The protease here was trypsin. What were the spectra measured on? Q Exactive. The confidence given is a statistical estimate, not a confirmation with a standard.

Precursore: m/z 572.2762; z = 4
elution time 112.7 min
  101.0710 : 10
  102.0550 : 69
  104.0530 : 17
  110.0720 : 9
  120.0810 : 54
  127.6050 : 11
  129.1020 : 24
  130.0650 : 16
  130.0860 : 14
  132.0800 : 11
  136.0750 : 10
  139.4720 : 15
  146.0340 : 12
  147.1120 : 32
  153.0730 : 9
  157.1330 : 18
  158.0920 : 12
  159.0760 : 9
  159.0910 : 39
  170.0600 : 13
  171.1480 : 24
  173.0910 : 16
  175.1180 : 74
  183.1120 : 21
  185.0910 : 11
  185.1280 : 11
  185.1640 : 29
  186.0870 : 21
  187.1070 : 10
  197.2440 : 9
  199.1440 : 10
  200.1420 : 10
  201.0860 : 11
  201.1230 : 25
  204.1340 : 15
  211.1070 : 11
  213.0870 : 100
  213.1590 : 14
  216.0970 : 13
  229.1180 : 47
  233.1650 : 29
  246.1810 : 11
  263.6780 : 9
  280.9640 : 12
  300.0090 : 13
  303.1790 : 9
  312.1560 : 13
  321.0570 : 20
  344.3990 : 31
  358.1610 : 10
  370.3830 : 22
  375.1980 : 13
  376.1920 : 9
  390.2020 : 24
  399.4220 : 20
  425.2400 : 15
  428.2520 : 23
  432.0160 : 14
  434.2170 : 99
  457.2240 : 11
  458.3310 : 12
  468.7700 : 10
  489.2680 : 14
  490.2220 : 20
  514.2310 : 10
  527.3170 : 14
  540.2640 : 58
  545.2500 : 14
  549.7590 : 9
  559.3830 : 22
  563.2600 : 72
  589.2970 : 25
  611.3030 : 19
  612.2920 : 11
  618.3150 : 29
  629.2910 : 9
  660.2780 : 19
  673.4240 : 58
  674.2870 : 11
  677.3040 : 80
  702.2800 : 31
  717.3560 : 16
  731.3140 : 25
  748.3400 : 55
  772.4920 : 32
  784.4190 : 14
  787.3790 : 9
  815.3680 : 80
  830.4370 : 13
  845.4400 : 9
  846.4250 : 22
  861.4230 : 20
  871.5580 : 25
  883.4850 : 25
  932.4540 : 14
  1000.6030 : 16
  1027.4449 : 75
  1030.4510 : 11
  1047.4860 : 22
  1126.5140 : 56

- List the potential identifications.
  WDRDELPDVIDALANEMQR
Match confidence: 0.99

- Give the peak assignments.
  101.0710 (immonium Q); 102.0550 (immonium E); 104.0530 (immonium M); 158.0920 (y_1-NH3); 159.0910 (immonium W); 175.1180 (y_1); 303.1790 (y_2); 312.1560 (int(PDV)); 358.1610 (int(DEL)); 425.2400 (int(LPDV)); 434.2170 (y_3); 514.2310 (b_8++); 540.2640 (int(PDVID)); 545.2500 (y_4-H2O); 563.2600 (y_4); 611.3030 (b_10-H2O++); 660.2780 (y_5-NH3); 674.2870 (a_5); 677.3040 (y_5); 702.2800 (b_5); 731.3140 (y_6-NH3); 748.3400 (y_6); 815.3680 (b_6); 861.4230 (y_7); 932.4540 (y_8); 1027.4449 (b_8); 1030.4510 (y_9-NH3); 1047.4860 (y_9); 1126.5140 (b_9)
Probable second peptide in the scan: LFEVEVEVVNTLVVK [z=3] - 147.1120 (y_1); 246.1810 (y_2); 390.2020 (b_3); 458.3310 (y_4); 489.2680 (b_4); 559.3830 (y_5); 618.3150 (b_5); 673.4240 (y_6); 772.4920 (y_7); 846.4250 (b_7); 871.5580 (y_8); 1000.6030 (y_9)